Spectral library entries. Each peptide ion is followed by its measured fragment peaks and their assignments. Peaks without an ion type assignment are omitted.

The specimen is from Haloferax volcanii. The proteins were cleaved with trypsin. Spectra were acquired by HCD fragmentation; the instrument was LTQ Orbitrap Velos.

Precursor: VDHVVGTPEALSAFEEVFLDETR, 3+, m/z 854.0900
110.07 24 immonium H
120.08 100 immonium F
175.12 37 y_1
183.11 12 internal LS-H2O
199.11 11 internal TP
201.12 15 internal LS
227.10 29 internal PE
249.12 21 internal FE-CO
276.17 37 y_2
277.12 23 internal FE
298.14 27 internal PEA
352.16 79 b_3
405.21 54 y_3
406.16 20 internal FEE
451.23 52 b_4
505.22 13 internal FEEV
520.24 41 y_4
550.30 37 b_5
607.32 18 b_6
633.32 42 y_5
690.36 46 b_7-H2O
708.37 83 b_7
780.39 70 y_6
879.45 42 y_7
934.47 31 b_9
1005.49 26 b_10
1008.50 57 y_8
1137.54 38 y_9
1138.55 43 y_9 M+1
1284.61 36 y_10
1442.68 21 y_12
P(correct): 0.99

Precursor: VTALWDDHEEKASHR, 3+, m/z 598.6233
110.07 59 immonium H
145.10 29 internal TA-CO
157.13 35 internal AL-CO
158.09 13 y_1-NH3
159.09 98 immonium W
173.09 32 internal TA
173.13 77 a_2
175.12 67 y_1
183.11 100 b_2-H2O
185.13 7 internal AL
201.12 35 b_2
225.10 12 internal SH
253.09 18 internal DH
254.15 71 b_3-H2O
267.11 9 internal HE
272.18 12 internal LW-CO
286.18 8 internal TAL
295.15 8 y_2-NH3
300.17 9 internal LW
312.18 18 y_2
368.12 12 internal DDH
382.14 8 internal DHE
399.21 29 y_3
417.14 10 internal WDD
470.25 41 y_4
497.16 10 internal DDHE
497.25 69 y_8++
554.76 43 y_9++
603.27 14 y_10-H2O++
612.27 55 y_10++
696.31 14 y_11-H2O++
696.80 43 y_11-NH3++
705.31 94 y_11++
727.38 75 y_6
761.86 23 y_12++
797.38 19 y_13++
838.41 11 y_7-H2O
839.40 11 y_7-NH3
856.43 91 y_7
993.49 55 y_8
1108.51 37 y_9
1206.52 8 y_10-NH3
1223.54 56 y_10
1409.62 21 y_11
P(correct): 0.99